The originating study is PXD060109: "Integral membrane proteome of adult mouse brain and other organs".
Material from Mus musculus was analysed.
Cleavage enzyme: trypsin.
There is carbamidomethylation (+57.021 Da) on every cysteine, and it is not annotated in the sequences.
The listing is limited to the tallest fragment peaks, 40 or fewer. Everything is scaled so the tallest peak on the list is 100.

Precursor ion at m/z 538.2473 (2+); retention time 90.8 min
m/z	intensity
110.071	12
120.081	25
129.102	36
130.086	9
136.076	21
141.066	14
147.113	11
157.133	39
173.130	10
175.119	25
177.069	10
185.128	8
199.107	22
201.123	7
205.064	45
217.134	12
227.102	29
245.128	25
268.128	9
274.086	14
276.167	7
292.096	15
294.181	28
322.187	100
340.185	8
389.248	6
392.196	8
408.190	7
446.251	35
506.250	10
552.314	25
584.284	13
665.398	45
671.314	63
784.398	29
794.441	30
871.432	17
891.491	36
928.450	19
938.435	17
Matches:
1. M(ox)GSISFDFR (99%)
Mods: oxidation on M1 | Formula: C47H70N12O15S | Precursor mass error: -0.4 ppm | Share of listed intensity explained: 46% | Cleavages seen: 7 of 8 | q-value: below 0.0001 | Measured neutral mass: 1074.480 Da
Labelled peaks:
- 322.187: y2+
- 671.314: y5+
- 205.064: b2+
- 784.398: y6+
- 175.119: y1+
- 120.081: immonium F
- 928.450: y8+
- 871.432: y7+
- 292.096: b3+
- 274.086: b3-H2O+
- 141.066: b2-CH4SO+
- 584.284: y4+
- 506.250: parent-CH4SO++
- 173.130: SI-CO internal
- 177.069: a2+
- 201.123: SI internal
Looks chimeric with: AIPEIYLTR [z=2] - b2+ 185.128, y2+ 276.167, y3+ 389.248, y4+ 552.314, y5+ 665.398, y6+ 794.441, y7+ 891.491